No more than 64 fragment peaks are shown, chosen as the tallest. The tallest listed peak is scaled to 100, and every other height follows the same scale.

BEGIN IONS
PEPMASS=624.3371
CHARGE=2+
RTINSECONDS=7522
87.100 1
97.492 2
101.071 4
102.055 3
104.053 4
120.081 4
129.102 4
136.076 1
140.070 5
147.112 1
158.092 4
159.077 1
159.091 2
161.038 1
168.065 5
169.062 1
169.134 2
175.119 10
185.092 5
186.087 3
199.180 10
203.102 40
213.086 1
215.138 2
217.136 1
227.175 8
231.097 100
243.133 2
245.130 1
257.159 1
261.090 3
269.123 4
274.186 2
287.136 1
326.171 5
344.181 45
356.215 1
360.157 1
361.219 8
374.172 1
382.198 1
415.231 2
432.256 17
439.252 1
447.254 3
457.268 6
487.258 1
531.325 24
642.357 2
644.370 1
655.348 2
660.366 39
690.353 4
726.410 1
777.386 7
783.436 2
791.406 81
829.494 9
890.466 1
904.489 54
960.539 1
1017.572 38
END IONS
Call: TELLMEVASVR 0.99
Mods: none | Molecular formula: C53H94N14O18S | Calculated monoisotopic mass: 1246.6591 Da | Explained intensity: 87% | Observed mass: 1246.660 Da | Order not fixed by the main ion series: T1-E2
Matched peaks:
175.119  y1
274.186  y2
361.219  y3
432.256  y4
531.325  y5
660.366  y6
791.406  y7
904.489  y8
1017.572  y9
231.097  b2
344.181  b3
457.268  b4
158.092  y1-NH3
257.159  y2-NH3
415.231  y4-NH3
642.357  y6-H2O
213.086  b2-H2O
326.171  b3-H2O
439.252  b4-H2O
203.102  a2
159.077  int. AS
199.180  int. LL-CO
215.138  int. EL-CO
217.136  int. LM-CO
227.175  int. LL
243.133  int. EL
245.130  int. LM
261.090  int. ME
356.215  int. ELL
360.157  int. MEV
374.172  int. LME
487.258  int. ELLM
102.055  imm. E
104.053  imm. M

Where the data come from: Organisms in this study: Macaca mulatta and Rattus norvegicus. Sample details: material: dorsolateral prefrontal cortex; time: 25.3 years of age; age group: aged; extract: heat-stable fraction, total lysate (unenriched). Digestion was done with trypsin. Measured on Q Exactive.